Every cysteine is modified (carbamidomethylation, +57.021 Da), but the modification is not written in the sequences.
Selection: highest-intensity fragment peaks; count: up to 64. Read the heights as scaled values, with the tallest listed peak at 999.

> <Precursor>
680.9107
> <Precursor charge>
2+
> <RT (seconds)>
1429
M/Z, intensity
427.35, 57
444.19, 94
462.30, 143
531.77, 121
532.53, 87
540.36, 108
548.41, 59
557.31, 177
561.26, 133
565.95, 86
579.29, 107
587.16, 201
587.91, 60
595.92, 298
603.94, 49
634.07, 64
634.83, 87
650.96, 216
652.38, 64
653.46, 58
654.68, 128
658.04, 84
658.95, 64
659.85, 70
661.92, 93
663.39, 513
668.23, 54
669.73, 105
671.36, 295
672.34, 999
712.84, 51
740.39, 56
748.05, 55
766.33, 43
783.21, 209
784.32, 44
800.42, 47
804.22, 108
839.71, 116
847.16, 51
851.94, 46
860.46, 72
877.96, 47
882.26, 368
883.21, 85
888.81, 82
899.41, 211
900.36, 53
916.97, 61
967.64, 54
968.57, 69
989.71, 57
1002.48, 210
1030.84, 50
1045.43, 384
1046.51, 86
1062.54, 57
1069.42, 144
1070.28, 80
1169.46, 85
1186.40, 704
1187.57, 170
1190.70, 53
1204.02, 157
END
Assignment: GIKYVNEIIRR
How sure: 99%
Error: +6.0 ppm | Matched intensity: 35% | Bonds covered: 7 of 10 | Neutral mass: 1359.807 Da | Order not shown by the fragments: N6-E7, I8-R10
Labelled peaks: {"1186.40": "b10", "1045.43": "y8-NH3", "595.92": "y9++", "899.41": "y7 or b8-H2O", "557.31": "y4", "1187.57": "b10 13C", "462.30": "b4", "561.26": "b5", "531.77": "y8++", "540.36": "y4-NH3", "804.22": "b7", "444.19": "y3 or b4-H2O", "1046.51": "y8-NH3 13C", "1169.46": "b10-NH3", "652.38": "y10++", "1062.54": "y8", "668.23": "y5-H2O", "1190.70": "y9", "800.42": "y6"}

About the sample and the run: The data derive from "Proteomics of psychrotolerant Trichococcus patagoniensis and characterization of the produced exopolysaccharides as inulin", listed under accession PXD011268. Sample species: Trichococcus patagoniensis. The sample: strain: DSM 18806T; material: cells; treatment: growth at 0 °C; extract: French press lysate, in-gel tryptic digest; fraction: gel slice d. Peptides were produced with trypsin as the protease. Fragment spectra were generated by CID and measured on LTQ Orbitrap. Fragment m/z values are accurate only to about 0.5.